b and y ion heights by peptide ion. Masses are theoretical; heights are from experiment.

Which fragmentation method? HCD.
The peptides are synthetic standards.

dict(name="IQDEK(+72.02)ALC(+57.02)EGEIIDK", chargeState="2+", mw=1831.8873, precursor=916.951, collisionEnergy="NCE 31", mz_array=np.array([242.150, 262.140, 674.372, 357.177, 375.224, 147.113, 486.219, 488.308, 686.336, 803.415, 757.373, 843.898, 870.457, 1147.566, 796.380, 617.350, 1076.529, 608.779, 1030.487, 1476.725, 786.385]), intensity_array=np.array([100, 83, 69, 63, 56, 52, 32, 31, 26, 25, 14, 12, 9, 8, 6, 5, 1, 1, 1, 1, 1]), assignment=["b2", "y2", "y6", "b3", "y3", "y1", "b4", "y4", "b5", "y7", "b6", "b14++", "b7", "y10", "y13++", "y5", "y9", "b10++", "b8", "y12", "b13++"])

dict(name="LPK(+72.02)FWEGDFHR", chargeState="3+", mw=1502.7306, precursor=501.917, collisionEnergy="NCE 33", mz_array=np.array([631.295, 459.246, 175.119, 760.337, 1093.485, 946.417, 312.178, 411.260, 574.273, 230.127, 558.329, 316.151, 744.408, 287.640, 695.831, 156.593, 1293.601, 647.304, 211.144, 547.246]), intensity_array=np.array([100, 69, 52, 40, 38, 32, 31, 30, 29, 25, 25, 23, 14, 11, 11, 10, 6, 6, 4, 4]), assignment=["y5", "y3", "y1", "y6", "y8", "y7", "y2", "b3", "y4", "y3++", "b4", "y5++", "b5", "y4++", "y10++", "y2++", "y9", "y9++", "b2", "y8++"])

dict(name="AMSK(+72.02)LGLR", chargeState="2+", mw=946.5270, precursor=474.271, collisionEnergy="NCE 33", mz_array=np.array([745.457, 458.309, 345.224, 658.425, 175.119, 203.085, 876.497, 288.203, 329.716, 438.752, 373.232, 290.117]), intensity_array=np.array([100, 36, 23, 16, 12, 10, 5, 3, 3, 1, 1, 1]), assignment=["y6", "y4", "y3", "y5", "y1", "b2", "y7", "y2", "y5++", "y7++", "y6++", "b3"])

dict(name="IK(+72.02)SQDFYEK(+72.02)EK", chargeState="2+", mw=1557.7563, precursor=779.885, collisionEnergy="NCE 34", mz_array=np.array([1245.563, 314.207, 915.446, 476.271, 605.314, 1030.473, 768.377, 147.113, 1158.531, 401.239, 276.155, 1445.679, 723.343]), intensity_array=np.array([100, 42, 29, 29, 23, 23, 21, 18, 13, 10, 8, 8, 4]), assignment=["y9", "b2", "y6", "y3", "y4", "y7", "y5", "y1", "y8", "b3", "y2", "y10", "y10++"])

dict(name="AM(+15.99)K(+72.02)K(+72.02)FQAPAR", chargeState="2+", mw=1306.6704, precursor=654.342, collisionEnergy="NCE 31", mz_array=np.array([689.373, 1089.605, 343.209, 889.489, 414.246, 419.196, 542.305, 545.306, 175.119, 219.080, 619.312, 618.824, 246.156, 766.380, 965.476, 894.439, 445.248, 1133.566, 531.768]), intensity_array=np.array([100, 81, 79, 70, 53, 40, 36, 26, 23, 20, 15, 6, 5, 4, 3, 3, 1, 1, 1]), assignment=["y6", "y8", "y3", "y7", "y4", "b3", "y5", "y8++", "y1", "b2", "b4", "y9++", "y2", "b5", "b7", "b6", "y7++", "b9", "b8++"])